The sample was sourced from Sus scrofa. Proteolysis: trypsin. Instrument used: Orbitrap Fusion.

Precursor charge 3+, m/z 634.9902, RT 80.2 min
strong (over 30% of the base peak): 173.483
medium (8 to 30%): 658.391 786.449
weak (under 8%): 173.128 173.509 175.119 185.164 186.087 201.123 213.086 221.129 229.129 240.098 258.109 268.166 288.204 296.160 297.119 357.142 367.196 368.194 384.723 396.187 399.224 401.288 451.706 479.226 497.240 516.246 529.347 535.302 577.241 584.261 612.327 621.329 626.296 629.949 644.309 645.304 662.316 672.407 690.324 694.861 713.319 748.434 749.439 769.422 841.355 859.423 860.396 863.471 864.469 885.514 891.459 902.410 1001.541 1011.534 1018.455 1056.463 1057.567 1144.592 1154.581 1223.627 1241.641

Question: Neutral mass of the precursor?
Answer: The value is 1901.949 Da, the product of (m/z − 1.00728) and 3.

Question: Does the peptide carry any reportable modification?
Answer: Nope.

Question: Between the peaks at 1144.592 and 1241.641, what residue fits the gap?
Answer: Gap of 97.049 observed, consistent with residue mass 97.053 for proline (P).

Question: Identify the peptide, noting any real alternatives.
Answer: EQGVTFPSGDVQEQLIR, very strong

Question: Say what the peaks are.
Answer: 175.119: y(1) | 240.098: b(2)-H2O | 258.109: b(2) | 288.204: y(2) | 297.119: b(3)-H2O | 357.142: internal PSGD | 384.723: y(6)-H2O^2 | 396.187: b(4)-H2O | 401.288: y(3) | 497.240: b(5)-H2O | 529.347: y(4) | 612.327: y(11)-H2O^2 | 621.329: y(11)^2 | 644.309: b(6)-H2O | 658.391: y(5) | 662.316: b(6) | 694.861: y(12)^2 | 769.422: y(6)-NH3 | 786.449: y(6) | 885.514: y(7) | 1018.455: b(10) | 1057.567: y(9) | 1144.592: y(10) | 1241.641: y(11)

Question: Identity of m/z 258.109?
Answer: Assignment for m/z 258.109: b(2), i.e. the first 2 residues (EQ), charge 1+.

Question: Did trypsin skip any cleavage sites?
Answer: None.

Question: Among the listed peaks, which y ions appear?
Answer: y1, y2, y3, y4, y5, y6, y7, y9, y10, y11 and y12.

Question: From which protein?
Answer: Fatty acid synthase (A0A4X1U8L3), residues 258 to 274; number of other genes with the same peptide: 7.